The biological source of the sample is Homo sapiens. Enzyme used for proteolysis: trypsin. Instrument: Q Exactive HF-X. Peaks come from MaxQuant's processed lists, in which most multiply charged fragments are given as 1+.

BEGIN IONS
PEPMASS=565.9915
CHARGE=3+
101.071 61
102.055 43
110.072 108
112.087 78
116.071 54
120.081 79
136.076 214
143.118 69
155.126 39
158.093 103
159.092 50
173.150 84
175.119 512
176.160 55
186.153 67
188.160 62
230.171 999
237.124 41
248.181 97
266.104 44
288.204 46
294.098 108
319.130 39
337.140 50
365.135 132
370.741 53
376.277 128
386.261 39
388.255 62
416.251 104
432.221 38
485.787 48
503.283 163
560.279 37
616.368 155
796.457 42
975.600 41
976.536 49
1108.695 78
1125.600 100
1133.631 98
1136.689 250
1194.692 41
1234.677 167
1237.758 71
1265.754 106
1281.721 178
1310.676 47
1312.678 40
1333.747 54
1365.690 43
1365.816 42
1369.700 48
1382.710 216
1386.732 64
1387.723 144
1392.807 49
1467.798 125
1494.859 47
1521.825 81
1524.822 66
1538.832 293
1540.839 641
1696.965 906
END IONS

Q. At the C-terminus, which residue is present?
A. Arginine, i.e. R.

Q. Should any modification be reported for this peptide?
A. Yes, the peptide bears a TMT 6/10/11-plex tag on the N-terminus and a TMT 6/10/11-plex tag on K5.

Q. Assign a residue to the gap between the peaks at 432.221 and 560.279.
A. Subtraction gives 128.058, which matches the residue mass of glutamine (Q) (128.059).

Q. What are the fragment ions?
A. 230.171 intact tag; 175.119 y1; 1136.689 b5; 136.076 Imm-Y; 503.283 b2; 616.368 b3; 416.251 b1; 158.093 y1-NH3; 112.087 Imm-R-NH3; 1108.695 a5; 388.255 a1; 101.071 Imm-Q; 159.092 Imm-W; 1392.807 b7; 102.055 Imm-E; 432.221 y3; 560.279 y4

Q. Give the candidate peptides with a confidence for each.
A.
  [TMT6plex]-WSLYK[TMT6plex]QQER (99%)